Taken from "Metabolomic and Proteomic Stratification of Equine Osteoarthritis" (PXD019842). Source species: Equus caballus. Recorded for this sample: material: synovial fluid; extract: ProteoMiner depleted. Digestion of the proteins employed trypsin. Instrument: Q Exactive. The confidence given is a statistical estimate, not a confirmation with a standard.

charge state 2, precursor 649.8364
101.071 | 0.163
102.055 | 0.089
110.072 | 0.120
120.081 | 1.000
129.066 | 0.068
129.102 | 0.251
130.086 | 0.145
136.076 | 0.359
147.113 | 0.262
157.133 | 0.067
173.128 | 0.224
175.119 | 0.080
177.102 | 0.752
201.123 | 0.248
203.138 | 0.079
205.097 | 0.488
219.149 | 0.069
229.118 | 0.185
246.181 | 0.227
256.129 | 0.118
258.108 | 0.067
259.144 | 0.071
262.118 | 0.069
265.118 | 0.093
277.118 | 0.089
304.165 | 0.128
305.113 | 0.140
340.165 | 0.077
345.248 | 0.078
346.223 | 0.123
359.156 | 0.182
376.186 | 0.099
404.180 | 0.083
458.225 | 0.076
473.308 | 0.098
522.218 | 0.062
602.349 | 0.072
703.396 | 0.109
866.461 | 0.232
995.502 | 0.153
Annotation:
147.113: y1 +K
246.181: y2 +V
345.248: y3 +V
473.308: y4 +Q
602.349: y5 +E
703.396: y6 +T
866.461: y7 +Y
995.502: y8 +E
205.097: b2 +GF
304.165: b3 +V
129.102: y1-H2O
130.086: y1-NH3
177.102: a2
201.123: int VE-CO
229.118: int VE
258.108: int EQ
265.118: int YT
359.156: int TEQ
376.186: int FVE
458.225: int TEQV
522.218: int YTEQ
101.071: imm Q
102.055: imm E
120.081: imm F
136.076: imm Y
Peptide: GFVEYTEQVVK
How sure: high
Other possibilities: none
Modified residues: none
Error: +2.2 ppm
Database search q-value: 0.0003
Measured neutral mass: 1297.658 Da
Specificity: one end was not made by the enzyme